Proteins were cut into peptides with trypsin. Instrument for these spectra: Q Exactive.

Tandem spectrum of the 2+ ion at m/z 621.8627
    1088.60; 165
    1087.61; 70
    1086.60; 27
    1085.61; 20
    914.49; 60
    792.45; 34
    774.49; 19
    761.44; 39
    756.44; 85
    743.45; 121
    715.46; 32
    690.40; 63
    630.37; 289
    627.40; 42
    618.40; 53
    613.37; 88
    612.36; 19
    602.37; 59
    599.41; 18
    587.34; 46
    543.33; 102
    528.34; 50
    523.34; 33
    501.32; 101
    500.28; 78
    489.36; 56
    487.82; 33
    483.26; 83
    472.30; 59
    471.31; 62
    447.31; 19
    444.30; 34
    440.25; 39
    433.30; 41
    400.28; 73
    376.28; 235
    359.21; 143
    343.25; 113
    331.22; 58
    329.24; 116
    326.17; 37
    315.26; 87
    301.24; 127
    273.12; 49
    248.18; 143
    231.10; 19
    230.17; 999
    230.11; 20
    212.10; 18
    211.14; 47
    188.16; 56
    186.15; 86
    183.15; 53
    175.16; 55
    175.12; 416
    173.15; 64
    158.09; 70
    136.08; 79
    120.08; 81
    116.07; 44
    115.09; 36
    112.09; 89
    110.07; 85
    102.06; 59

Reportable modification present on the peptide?
Yes: a TMT 6/10/11-plex tag on the N-terminus.

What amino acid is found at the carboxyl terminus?
R, that is, arginine.

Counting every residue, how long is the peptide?
It has 9 residues.

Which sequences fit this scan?
[+229.1629]-VATELPLDR (secure, 99%)

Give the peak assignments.
175.12  y1
500.28  y4
613.37  y5
914.49  y8
329.24  b1
400.28  b2
501.32  b3
630.37  b4
743.45  b5
158.09  y1-NH3
273.12  y2-NH3
483.26  y4-NH3
612.36  b4-H2O
301.24  a1
602.37  a4
715.46  a5
326.17  int(PLD)
102.06  imm. E
112.09  imm. R-NH3
230.17  intact tag

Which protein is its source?
C-reactive protein (crp, Q0IIP8), residues 57 to 65; the same sequence is also encoded elsewhere (other genes: 1).

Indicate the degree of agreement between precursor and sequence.
That is an error of -5.9 ppm, since the calculated m/z is 621.8664.

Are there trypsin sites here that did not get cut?
There are none.

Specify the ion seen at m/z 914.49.
m/z 914.49 is due to y8, that is, the last 8 residues (ATELPLDR), charge 1+.